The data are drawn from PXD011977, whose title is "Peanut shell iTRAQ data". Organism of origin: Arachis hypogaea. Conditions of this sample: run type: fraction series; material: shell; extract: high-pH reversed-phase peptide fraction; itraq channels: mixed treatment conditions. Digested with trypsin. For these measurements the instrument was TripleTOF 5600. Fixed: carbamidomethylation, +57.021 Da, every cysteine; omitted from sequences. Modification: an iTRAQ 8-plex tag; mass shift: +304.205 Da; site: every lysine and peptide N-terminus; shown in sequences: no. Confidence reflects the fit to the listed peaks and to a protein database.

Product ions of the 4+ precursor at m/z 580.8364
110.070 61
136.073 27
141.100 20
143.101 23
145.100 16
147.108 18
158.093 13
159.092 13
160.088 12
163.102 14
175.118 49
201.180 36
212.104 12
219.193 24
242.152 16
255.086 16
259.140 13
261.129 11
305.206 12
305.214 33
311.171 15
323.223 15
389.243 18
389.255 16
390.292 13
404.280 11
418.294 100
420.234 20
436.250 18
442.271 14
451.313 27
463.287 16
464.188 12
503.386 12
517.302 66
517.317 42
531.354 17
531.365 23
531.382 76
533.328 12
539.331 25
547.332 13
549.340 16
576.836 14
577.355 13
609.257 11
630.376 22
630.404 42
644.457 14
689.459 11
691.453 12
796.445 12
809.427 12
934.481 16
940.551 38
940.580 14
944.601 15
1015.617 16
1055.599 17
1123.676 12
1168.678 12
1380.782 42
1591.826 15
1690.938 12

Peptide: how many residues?
18 residues long.

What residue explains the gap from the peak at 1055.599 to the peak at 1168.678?
A residue mass of 113.084, that of leucine or isoleucine (L/I), matches the observed gap of 113.079.

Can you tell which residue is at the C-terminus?
Residue: arginine (R).

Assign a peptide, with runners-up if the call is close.
LILQGDAHIDPNVLQLTR (prob. 99%)

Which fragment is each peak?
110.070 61 immonium H
136.073 27 none
141.100 20 none
143.101 23 none
145.100 16 none
147.108 18 none
158.093 13 y1-NH3
159.092 13 none
160.088 12 none
163.102 14 none
175.118 49 y1
201.180 36 none
212.104 12 internal PN
219.193 24 none
242.152 16 internal LQ
255.086 16 none
259.140 13 y2-NH3
261.129 11 none
305.206 12 none
305.214 33 tag ion
311.171 15 internal PNV
323.223 15 none
389.243 18 none
389.255 16 y3
390.292 13 none
404.280 11 none
418.294 100 b1
420.234 20 none
436.250 18 none
442.271 14 none
451.313 27 none
463.287 16 none
464.188 12 none
503.386 12 a2
517.302 66 y4
517.317 42 none
531.354 17 none
531.365 23 none
531.382 76 b2
533.328 12 none
539.331 25 none
547.332 13 none
549.340 16 none
576.836 14 b8²⁺
577.355 13 none
609.257 11 none
630.376 22 none
630.404 42 y5
644.457 14 b3
689.459 11 none
691.453 12 none
796.445 12 b12²⁺
809.427 12 none
934.481 16 none
940.551 38 y8
940.580 14 none
944.601 15 none
1015.617 16 b7
1055.599 17 y9
1123.676 12 none
1168.678 12 y10
1380.782 42 b10
1591.826 15 none
1690.938 12 b13